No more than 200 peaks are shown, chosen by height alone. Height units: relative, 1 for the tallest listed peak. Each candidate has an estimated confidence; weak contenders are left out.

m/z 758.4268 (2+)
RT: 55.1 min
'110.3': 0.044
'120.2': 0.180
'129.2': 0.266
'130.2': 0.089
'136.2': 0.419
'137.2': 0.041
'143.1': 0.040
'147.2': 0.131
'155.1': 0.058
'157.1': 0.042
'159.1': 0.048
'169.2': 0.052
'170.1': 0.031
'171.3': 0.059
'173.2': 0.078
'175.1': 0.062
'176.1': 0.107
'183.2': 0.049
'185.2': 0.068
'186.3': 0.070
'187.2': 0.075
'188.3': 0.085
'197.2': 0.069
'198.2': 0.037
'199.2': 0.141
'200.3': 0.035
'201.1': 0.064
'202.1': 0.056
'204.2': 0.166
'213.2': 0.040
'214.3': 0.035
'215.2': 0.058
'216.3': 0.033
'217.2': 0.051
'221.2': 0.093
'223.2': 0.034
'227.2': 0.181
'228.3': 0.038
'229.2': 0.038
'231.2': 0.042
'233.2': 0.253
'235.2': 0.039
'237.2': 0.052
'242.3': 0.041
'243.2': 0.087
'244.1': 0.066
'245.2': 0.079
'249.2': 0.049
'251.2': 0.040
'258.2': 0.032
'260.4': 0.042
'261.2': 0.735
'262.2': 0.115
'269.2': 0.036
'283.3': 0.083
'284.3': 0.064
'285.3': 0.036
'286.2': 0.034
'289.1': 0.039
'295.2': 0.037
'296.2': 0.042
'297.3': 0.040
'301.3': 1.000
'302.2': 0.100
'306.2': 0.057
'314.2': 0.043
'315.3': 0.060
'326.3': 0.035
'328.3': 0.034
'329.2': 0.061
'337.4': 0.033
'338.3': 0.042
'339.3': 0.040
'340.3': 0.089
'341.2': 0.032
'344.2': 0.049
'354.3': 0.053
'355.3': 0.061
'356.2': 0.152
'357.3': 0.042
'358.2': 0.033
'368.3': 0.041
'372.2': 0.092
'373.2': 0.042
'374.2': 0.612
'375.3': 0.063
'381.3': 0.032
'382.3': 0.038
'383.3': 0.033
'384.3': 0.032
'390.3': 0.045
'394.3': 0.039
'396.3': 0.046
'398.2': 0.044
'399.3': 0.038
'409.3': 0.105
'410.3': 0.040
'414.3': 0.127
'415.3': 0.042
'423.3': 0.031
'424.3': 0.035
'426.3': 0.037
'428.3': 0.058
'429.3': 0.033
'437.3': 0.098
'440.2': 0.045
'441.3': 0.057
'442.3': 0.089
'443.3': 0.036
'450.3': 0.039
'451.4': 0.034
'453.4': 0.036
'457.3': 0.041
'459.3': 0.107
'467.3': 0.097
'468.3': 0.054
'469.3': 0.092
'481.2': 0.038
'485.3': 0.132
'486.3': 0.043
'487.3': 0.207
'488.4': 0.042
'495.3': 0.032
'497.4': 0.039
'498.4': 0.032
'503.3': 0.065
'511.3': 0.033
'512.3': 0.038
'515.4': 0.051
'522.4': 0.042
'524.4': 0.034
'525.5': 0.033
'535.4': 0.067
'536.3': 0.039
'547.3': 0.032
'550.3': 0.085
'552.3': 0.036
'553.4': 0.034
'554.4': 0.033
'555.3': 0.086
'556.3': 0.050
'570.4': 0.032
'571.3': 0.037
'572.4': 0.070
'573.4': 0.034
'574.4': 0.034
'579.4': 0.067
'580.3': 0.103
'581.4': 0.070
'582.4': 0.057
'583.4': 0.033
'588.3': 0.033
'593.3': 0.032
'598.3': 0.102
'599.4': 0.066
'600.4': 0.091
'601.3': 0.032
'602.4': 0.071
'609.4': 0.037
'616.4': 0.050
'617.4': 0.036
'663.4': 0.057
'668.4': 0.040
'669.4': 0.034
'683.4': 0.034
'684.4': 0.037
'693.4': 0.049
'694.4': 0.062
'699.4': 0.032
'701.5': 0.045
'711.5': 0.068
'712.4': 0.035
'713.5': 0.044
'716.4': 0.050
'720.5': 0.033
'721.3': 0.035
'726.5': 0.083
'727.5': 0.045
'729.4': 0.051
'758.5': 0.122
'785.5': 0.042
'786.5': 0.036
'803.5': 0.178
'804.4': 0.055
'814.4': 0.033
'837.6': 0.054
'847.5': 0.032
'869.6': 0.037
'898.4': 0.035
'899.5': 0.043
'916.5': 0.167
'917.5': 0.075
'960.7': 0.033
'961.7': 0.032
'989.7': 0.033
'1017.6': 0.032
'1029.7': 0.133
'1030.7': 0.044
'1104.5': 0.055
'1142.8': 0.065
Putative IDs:
1. MELLLLSNSTLPGK	99%
Mods: none
Cleavages seen: 11 of 13
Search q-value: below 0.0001
Protein match: Peptidase E (pepE, P0A7C7)
Residues: 1-14
Organism: Escherichia coli
Order not shown by the fragments: M1-E2, S9-T10
Ion assignments: y3 301.3; b2 261.2; b3 374.2; y1-H2O 129.2; a2 233.2; b4 487.3; y8 803.5; y9 916.5; y2 204.2; b3-H2O 356.2; y10 1029.7; y1 147.2; y4 414.3; a4 459.3; b4-H2O 469.3; b5 600.4; b2-H2O 243.2; y3-H2O 283.3; y9 M+1 917.5; y6 602.4; b3 M+1 375.3; y8 M+1 804.4; y7 716.4; b6 713.5; y10 M+1 1030.7; y8-H2O 785.5; b3-H2O M+1 357.3; y4 M+1 415.3; b4 M+1 488.4; b5 M+1 601.3

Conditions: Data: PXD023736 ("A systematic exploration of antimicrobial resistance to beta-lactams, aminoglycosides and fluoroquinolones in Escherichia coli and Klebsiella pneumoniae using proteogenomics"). The analysed material came from Escherichia coli. The proteins had been digested by trypsin. The spectra come from Orbitrap Fusion Lumos, and fragmentation was by HCD. The fragment scans are low resolution (about ±0.5 m/z).